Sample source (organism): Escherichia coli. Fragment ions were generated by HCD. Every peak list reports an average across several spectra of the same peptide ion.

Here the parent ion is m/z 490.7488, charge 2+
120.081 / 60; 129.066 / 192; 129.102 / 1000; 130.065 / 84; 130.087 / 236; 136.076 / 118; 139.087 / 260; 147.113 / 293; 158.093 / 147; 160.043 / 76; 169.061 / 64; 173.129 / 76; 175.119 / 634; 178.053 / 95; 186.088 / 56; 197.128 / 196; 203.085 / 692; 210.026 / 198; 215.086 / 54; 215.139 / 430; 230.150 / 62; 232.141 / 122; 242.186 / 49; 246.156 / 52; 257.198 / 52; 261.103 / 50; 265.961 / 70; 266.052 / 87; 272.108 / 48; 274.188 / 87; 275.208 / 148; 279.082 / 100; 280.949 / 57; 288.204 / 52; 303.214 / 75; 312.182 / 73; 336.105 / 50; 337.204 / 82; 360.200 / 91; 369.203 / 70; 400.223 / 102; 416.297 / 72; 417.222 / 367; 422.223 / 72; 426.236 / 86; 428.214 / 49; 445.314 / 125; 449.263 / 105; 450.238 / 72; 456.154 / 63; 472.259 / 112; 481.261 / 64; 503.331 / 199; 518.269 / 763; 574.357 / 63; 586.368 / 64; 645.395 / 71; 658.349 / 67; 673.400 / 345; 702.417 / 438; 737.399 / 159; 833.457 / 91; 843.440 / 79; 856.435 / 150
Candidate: M[Oxidation]MGAEGLKK - probable
PTMs: oxidation on M1; Explained intensity: 27%; Protein match: Glycine dehydrogenase (decarboxylating) (gcvP, P33195); Residues: 772-780; Taxon: Escherichia coli
Peak annotations:
m/z 147.113: y1
m/z 275.208: y2
m/z 445.314: y4
m/z 574.357: y5
m/z 645.395: y6
m/z 702.417: y7
m/z 833.457: y8
m/z 279.082: b2
m/z 336.105: b3
m/z 129.102: y1-H2O
m/z 130.087: y1-NH3
m/z 257.198: y2-H2O
m/z 215.086: b2-CH4SO
m/z 272.108: b3-CH4SO